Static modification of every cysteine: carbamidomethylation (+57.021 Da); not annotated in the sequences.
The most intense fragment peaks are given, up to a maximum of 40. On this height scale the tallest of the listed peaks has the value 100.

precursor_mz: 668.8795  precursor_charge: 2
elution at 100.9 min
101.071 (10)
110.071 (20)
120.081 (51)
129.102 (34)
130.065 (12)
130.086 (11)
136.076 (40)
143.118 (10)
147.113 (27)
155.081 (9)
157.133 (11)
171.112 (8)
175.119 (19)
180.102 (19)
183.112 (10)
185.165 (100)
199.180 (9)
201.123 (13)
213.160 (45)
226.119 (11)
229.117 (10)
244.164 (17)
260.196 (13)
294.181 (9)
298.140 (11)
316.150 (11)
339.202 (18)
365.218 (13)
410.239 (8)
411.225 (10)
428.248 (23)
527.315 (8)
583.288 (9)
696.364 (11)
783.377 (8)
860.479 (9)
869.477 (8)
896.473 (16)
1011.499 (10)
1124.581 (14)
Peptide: LVLDSIIW(+31.99)AFK
Confidence: 0.90
Runners-up: none
Chemical formula: C65H101N13O17
Theoretical neutral mass: 1335.7438 Da
Precursor error: +0.5 ppm
Share of listed intensity explained: 58%
Organism: Homo sapiens
Neutral mass: 1335.744 Da
Order not fixed by the main ion series: L1-V2, S5-I6
Fragment matches:
101.071 (10) (unassigned)
110.071 (20) (unassigned)
120.081 (51) (Imm-F)
129.102 (34) (y1-H2O)
130.065 (12) (unassigned)
130.086 (11) (y1-NH3)
136.076 (40) (unassigned)
143.118 (10) (unassigned)
147.113 (27) (y1)
155.081 (9) (unassigned)
157.133 (11) (unassigned)
171.112 (8) (unassigned)
175.119 (19) (unassigned)
180.102 (19) (unassigned)
183.112 (10) (internal SI-H2O)
185.165 (100) (a2)
199.180 (9) (unassigned)
201.123 (13) (internal SI)
213.160 (45) (b2)
226.119 (11) (unassigned)
229.117 (10) (internal LD)
244.164 (17) (unassigned)
260.196 (13) (unassigned)
294.181 (9) (y2)
298.140 (11) (internal LDS-H2O)
316.150 (11) (internal LDS)
339.202 (18) (unassigned)
365.218 (13) (y3)
410.239 (8) (unassigned)
411.225 (10) (unassigned)
428.248 (23) (unassigned)
527.315 (8) (unassigned)
583.288 (9) (y4)
696.364 (11) (y5)
783.377 (8) (unassigned)
860.479 (9) (unassigned)
869.477 (8) (unassigned)
896.473 (16) (y7)
1011.499 (10) (y8)
1124.581 (14) (y9)

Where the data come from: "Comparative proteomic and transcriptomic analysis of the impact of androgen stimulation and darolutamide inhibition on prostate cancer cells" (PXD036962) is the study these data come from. Sample from Homo sapiens. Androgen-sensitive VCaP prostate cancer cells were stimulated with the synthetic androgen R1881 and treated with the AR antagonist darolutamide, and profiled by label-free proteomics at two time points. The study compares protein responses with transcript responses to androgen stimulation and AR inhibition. Sample details: strain: VCaP; material: prostate cancer cell line. Digestion protease: trypsin. Mass spectrometer: Q Exactive Plus. Fragmentation method: HCD.